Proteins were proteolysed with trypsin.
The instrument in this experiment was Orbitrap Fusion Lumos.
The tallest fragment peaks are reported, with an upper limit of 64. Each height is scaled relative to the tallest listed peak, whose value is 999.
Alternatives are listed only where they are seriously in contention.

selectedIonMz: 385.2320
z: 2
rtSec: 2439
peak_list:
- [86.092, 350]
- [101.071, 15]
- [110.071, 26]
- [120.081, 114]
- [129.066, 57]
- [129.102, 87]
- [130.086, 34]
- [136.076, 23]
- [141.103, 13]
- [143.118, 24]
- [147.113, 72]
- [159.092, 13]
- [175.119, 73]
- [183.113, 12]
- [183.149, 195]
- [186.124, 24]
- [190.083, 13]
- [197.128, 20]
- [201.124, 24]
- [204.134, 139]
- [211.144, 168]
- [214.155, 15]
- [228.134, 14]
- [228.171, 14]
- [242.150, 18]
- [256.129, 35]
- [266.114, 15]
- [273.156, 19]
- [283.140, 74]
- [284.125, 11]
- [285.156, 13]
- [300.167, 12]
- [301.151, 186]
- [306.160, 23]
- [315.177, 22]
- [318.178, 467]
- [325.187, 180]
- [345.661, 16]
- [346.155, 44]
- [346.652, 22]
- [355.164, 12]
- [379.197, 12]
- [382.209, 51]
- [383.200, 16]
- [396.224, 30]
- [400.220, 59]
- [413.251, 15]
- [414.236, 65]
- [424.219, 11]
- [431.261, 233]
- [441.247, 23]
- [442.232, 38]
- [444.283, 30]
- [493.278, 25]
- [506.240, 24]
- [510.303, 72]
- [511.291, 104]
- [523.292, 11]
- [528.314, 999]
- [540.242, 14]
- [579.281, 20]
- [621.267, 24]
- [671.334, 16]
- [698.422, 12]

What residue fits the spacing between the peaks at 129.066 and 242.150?
The distance between the peaks is 113.084, which fits the residue mass of leucine or isoleucine (L/I), 113.084.

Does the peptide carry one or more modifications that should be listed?
Negative.

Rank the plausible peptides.
AGIPLNGK
Conf.: firm, 99%

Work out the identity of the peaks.
101.071 a2
129.066 b2
129.102 y1-H2O
130.086 y1-NH3
147.113 y1
183.149 internal-IP-CO
186.124 y2-H2O
204.134 y2
211.144 internal-IP
214.155 a3
228.134 internal-LN
242.150 b3
285.156 internal-LNG
300.167 y3-H2O
301.151 y3-NH3
318.178 y3
325.187 internal-PLN
382.209 internal-PLNG
413.251 y4-H2O
414.236 y4-NH3
431.261 y4
511.291 y5-NH3
528.314 y5
698.422 y7

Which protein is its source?
Glyceraldehyde-3-phosphate dehydrogenase (g.26756, A0A1B6H4I5, Cuerna arida), residues 281 to 288.

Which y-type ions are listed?
y1, y2, y3, y4, y5 and y7.

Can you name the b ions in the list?
b2 and b3.